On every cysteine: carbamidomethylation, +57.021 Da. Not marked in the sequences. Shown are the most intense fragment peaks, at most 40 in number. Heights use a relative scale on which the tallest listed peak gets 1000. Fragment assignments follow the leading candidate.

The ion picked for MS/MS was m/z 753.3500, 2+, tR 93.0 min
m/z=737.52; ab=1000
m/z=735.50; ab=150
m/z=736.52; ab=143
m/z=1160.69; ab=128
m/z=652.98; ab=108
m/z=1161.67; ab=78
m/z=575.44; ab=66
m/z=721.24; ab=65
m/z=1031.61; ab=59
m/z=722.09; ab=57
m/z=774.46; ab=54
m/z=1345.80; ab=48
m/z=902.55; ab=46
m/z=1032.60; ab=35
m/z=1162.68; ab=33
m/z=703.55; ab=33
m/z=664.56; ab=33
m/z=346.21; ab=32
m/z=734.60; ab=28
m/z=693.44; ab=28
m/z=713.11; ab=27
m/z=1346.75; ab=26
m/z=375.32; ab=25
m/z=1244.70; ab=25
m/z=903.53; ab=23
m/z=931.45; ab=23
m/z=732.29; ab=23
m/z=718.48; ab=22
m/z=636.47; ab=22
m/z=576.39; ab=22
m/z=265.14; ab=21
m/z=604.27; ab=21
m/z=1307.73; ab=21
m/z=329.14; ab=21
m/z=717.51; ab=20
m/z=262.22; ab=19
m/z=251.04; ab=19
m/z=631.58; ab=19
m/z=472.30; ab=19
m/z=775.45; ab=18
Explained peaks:
  262.22 y2
  329.14 b2-NH3
  346.21 b2
  375.32 y3
  575.44 y5
  604.27 b4
  703.55 y6
  732.29 b5
  774.46 y7
  902.55 y8
  931.45 b7
  1031.61 y9
  1032.60 y9 isotope
  1160.69 y10
  1161.67 y10 isotope
  1244.70 b10
Leading candidate: (+27.99)-WMEEQAQSLIDK (confidence 0.80)
Measured neutral mass: 1504.685 Da

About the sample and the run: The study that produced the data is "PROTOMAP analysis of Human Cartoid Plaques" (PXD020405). The sample comes from Homo sapiens. Sample details: material: carotid atherosclerotic plaque tissue; clinical group: carotid atherosclerosis; method: SDS-PAGE in-gel tryptic digest, label-free LC-MS/MS; fraction: gel band 21. Protein cleavage by trypsin. For these spectra the fragmentation method was CID. Expect fragment mass errors of up to 0.5 m/z.